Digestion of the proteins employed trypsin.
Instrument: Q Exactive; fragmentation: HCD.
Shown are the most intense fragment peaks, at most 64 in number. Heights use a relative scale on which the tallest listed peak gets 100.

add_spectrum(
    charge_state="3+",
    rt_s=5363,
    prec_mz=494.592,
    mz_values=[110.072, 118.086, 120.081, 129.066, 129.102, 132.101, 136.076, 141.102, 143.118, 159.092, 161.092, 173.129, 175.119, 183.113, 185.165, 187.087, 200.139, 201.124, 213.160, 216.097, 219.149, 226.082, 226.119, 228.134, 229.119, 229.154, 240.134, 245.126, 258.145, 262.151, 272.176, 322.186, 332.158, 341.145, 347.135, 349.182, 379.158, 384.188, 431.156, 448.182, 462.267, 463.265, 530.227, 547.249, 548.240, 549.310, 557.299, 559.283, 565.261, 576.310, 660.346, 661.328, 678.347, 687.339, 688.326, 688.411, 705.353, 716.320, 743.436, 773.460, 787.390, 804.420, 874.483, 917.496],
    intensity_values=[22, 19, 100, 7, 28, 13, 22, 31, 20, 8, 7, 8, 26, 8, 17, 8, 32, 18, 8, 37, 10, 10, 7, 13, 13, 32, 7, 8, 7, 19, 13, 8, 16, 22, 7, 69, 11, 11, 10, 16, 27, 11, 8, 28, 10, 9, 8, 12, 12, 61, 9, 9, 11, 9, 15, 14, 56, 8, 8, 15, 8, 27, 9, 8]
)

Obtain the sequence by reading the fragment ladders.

Converting the precursor at m/z 494.592 (3+) to neutral mass gives 1480.754 Da.

y series, read from the C-terminus, beginning at water plus a proton (19.018):
y1 175.119: +156.101 = R
y2 262.151: +87.032 = S
y3 349.182: +87.031 = S
y4 462.267: +113.085 = L/I
y5 576.310: +114.043 = N
y6 705.353: +129.043 = E
y7 804.420: +99.067 = V
y8 917.496: +113.076 = L/I
Remaining mass between the last y ion and MH+: 564.27 = a stretch of undetermined residues

With a proton (1.007) as the starting point, the b ladder from the N-terminus reads:
b2 216.097: +215.090 = a gap that may be N + T, or Q + S (this step gives no order)
b3 379.158: +163.061 = Y
b5 565.261: +186.103 = a gap that may be S + V (this step gives no order)
b6 678.347: +113.086 = L/I

Putting the steps together: <gap 215.090>Y<gap 186.103>LVENLSSR. This is not a full sequence. L is written for L/I.

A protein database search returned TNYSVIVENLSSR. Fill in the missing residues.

215.090: TN, 215.091 by calculation
186.103: SV, 186.100 by calculation
Peptide mass: 1480.752 Da (calculated).

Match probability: 0.99
Fragment matches: [(175.119, "y1"), (262.151, "y2"), (349.182, "y3"), (462.267, "y4"), (576.310, "y5"), (705.353, "y6"), (804.420, "y7"), (917.496, "y8"), (216.097, "b2"), (379.158, "b3"), (565.261, "b5"), (678.347, "b6"), (245.126, "y2-NH3"), (332.158, "y3-NH3"), (559.283, "y5-NH3"), (687.339, "y6-H2O"), (688.326, "y6-NH3"), (787.390, "y7-NH3"), (448.182, "b4-H2O"), (547.249, "b5-H2O"), (548.240, "b5-NH3"), (173.129, "internal-LS-CO"), (183.113, "internal-LS-H2O"), (185.165, "internal-VI-CO"), (200.139, "internal-NL-CO"), (201.124, "internal-LS"), (213.160, "internal-VI"), (228.134, "internal-NL"), (229.119, "internal-VE"), (136.076, "imm(Y)")]